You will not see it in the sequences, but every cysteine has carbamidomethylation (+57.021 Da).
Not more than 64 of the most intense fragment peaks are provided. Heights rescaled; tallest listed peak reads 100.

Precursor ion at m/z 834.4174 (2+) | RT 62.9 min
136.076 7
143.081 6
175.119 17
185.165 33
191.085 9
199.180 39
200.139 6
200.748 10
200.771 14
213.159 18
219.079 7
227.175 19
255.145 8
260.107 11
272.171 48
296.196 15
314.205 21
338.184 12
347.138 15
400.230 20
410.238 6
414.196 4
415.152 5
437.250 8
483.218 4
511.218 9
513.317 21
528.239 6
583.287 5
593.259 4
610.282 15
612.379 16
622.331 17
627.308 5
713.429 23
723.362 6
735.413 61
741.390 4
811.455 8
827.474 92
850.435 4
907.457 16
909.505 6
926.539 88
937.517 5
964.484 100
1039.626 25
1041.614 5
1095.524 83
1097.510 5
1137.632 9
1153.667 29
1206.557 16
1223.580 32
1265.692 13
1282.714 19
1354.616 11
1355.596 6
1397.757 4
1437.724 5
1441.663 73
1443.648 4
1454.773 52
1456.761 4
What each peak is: 175.12 y1 | 338.18 y2 | 437.25 y3 | 622.33 y5 | 735.41 y6 | 850.44 y7 | 907.46 y8 | 964.48 y9 | 1095.52 y10 | 1223.58 y11 | 1354.62 y12 | 1441.66 y13 | 227.18 b2 | 314.21 b3 | 1206.56 y11-NH3 | 296.20 b3-H2O | 199.18 a2 | 191.09 internal SM-CO | 219.08 internal SM | 260.11 internal MQ | 347.14 internal SMQ | 414.20 internal DLGQ | 136.08 immonium Y
Likeliest peptide: IISMQMGGDLGQVYR
Confidence: 99%
Chemical formula: C71H118N20O22S2; Calculated monoisotopic mass: 1666.8171 Da; Precursor error: +1.9 ppm; Share of listed intensity explained: 47%; Bond coverage: 12 of 14; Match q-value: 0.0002; Precursor neutral mass: 1666.820 Da; Stretches of unproven order: G11-Q12

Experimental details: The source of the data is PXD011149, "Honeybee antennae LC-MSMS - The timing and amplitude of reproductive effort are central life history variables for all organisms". Species: Apis mellifera. The study asks why honey bees selected for royal jelly production raise far more queens, focusing on sensory differences in nurse bees. Antennal proteomes of nurse bees from unselected Italian bees and royal jelly bees (3 colonies each) were compared by label-free quantification. Enzyme: trypsin. Instrument of acquisition: Q Exactive.